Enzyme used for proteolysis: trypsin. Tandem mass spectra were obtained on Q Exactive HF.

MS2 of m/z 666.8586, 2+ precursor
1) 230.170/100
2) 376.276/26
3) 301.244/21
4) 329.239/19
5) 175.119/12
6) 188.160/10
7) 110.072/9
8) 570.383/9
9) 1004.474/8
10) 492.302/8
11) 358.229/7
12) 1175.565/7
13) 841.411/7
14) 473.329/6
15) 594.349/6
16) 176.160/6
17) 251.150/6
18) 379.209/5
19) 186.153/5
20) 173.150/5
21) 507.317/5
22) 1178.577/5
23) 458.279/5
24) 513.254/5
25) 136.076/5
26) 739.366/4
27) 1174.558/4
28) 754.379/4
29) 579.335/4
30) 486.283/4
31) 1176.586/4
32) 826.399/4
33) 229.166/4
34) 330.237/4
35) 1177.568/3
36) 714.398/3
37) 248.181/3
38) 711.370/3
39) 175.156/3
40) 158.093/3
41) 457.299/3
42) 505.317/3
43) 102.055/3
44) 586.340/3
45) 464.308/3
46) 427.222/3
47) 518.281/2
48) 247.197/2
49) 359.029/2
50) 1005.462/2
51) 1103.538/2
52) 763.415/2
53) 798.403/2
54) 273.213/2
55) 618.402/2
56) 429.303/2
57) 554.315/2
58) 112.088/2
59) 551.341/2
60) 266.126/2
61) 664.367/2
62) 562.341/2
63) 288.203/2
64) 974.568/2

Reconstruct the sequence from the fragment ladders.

The precursor ion at m/z 666.8586 carries charge 2+, so its neutral mass is 1331.703 Da.

The y-ion series, read from the C-terminus, with a start of 19.018 (water plus a proton):
y1 376.276: +357.258 = K(+229.16)
y2 507.317: +131.041 = M
y3 594.349: +87.032 = S
y4 754.379: +160.030 = C(+57.02)
y5 841.411: +87.032 = S
y6 1004.474: +163.063 = Y
Remainder from the last y ion to MH+: 328.24 = V with the terminal +229.16

Starting from a proton (1.007), the b series reads from the N-terminus:
b1 329.239: +328.232 = V with the terminal +229.16
b2 492.302: +163.063 = Y
b3 579.335: +87.033 = S
b4 739.366: +160.031 = C(+57.02)
b5 826.399: +87.033 = S
Delta mass, final b ion to full peptide (MH+ minus water): 488.30 = perhaps K(+229.16) + M (order unknown)

The match is (tmt)-VYSC(cam)SMK(tmt) (calculated mass 1331.698 Da).

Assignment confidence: high, 99%
Peak identities: cleaved tag = 230.170, y1 = 376.276, a1 = 301.244, b1 = 329.239, y6 = 1004.474, b2 = 492.302, y5 = 841.411, y3 = 594.349, y2 = 507.317, imm. Y = 136.076, b4 = 739.366, y4 = 754.379, b3 = 579.335, b5 = 826.399, a4 = 711.370, a2 = 464.308, a5 = 798.403, a3 = 551.341